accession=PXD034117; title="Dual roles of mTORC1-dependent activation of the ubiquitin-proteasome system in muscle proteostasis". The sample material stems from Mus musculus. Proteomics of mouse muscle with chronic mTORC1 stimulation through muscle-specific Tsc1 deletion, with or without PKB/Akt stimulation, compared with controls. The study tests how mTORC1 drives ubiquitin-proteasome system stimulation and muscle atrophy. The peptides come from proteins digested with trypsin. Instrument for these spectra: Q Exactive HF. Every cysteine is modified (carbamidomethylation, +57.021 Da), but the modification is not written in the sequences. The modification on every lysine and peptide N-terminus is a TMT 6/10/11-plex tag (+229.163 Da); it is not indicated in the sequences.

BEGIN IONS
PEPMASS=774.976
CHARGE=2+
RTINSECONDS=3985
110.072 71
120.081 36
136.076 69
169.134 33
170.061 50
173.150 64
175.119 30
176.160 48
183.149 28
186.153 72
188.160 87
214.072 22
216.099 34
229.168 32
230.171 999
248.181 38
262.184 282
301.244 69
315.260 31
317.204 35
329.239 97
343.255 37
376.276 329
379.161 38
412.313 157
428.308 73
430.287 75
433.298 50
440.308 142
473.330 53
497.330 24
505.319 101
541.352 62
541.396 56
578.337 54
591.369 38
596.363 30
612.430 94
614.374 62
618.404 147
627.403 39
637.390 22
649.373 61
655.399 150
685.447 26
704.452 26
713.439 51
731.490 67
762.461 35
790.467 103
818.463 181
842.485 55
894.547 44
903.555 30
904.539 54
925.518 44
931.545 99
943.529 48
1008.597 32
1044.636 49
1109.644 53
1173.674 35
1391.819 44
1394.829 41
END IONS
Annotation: 136.076 Imm-Y; 230.171 intact tag; 376.276 y1; 379.161 TNY internal; 412.313 a2; 440.308 b2; 505.319 y2; 541.352 b3; 618.404 y3; 627.403 a4; 637.390 b4-H2O; 655.399 b4; 731.490 y4; 790.467 a5; 818.463 b5; 894.547 y5; 903.555 a6; 931.545 b6; 1008.597 y6; 1044.636 b7; 1109.644 y7; 1173.674 b8
ID: PITNYILEK (99%)
PTMs: only the fixed ones; Monoisotopic mass: 1547.9329 Da; Intensity explained: 56%; Cleavages seen: 7 of 8; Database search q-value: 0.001; From protein: Titin (Ttn, A2ASS6); Location: 18830-18838; Organism: Mus musculus; Order taken from the database: P1-I2